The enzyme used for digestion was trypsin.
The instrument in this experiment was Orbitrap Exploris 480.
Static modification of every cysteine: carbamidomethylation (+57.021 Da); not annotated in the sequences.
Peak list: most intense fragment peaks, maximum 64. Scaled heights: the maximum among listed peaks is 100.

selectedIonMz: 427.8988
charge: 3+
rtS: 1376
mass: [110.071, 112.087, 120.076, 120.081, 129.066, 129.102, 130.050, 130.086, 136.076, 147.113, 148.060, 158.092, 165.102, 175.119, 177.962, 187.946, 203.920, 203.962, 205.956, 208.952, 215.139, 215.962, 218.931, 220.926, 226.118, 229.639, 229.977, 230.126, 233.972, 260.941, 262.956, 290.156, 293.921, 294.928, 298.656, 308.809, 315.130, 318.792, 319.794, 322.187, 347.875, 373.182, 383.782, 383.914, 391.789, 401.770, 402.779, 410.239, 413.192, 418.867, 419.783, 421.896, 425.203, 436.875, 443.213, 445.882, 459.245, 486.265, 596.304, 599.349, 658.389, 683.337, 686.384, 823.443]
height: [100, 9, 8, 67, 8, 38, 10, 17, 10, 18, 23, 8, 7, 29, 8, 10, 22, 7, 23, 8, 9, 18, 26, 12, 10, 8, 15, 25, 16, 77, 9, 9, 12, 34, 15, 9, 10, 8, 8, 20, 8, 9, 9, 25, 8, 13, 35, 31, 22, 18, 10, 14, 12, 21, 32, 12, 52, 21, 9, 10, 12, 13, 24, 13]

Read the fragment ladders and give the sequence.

The 3+ precursor at m/z 427.8988 corresponds to a neutral mass of 1280.675 Da.

The y ladder begins at 19.018 (water plus a proton) and is read from the C-terminus:
y1 175.119: +156.101 = R
y2 322.187: +147.068 = F
y3 459.245: +137.058 = H
y4 596.304: +137.059 = H
y5 683.337: +87.033 = S
The whole peptide (MH+) lies 598.34 above the last y ion, matching an unread stretch

The b ladder begins at 1.007 (a proton) and is read from the N-terminus:
b? 373.182: +372.175 = tentatively W + W
b? 486.265: +113.083 = L/I
b? 599.349: +113.084 = L/I
b? 686.384: +87.035 = S
b? 823.443: +137.059 = H
Interval from the last b ion to the full peptide (MH+ less H2O): 440.23 = an unread stretch

These steps get as far as <372.175>LLSHHFR, leaving the gaps open. L = Leu or Ile.

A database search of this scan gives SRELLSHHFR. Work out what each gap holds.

372.175 = SRE (calculated 372.176)
The whole peptide comes to 1280.674 Da, against 1280.675 measured.

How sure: 99%
Annotation:
175.119: y(1)+
322.187: y(2)+
459.245: y(3)+
230.126: y(3)++
596.304: y(4)+
298.656: y(4)++
683.337: y(5)+
373.182: b(3)+
486.265: b(4)+
599.349: b(5)+
686.384: b(6)+
823.443: b(7)+
158.092: y(1)-NH3+
658.389: a(6)+
421.896: precursor-H2O+++
110.071: H immonium
112.087: R-NH3 immonium
120.081: F immonium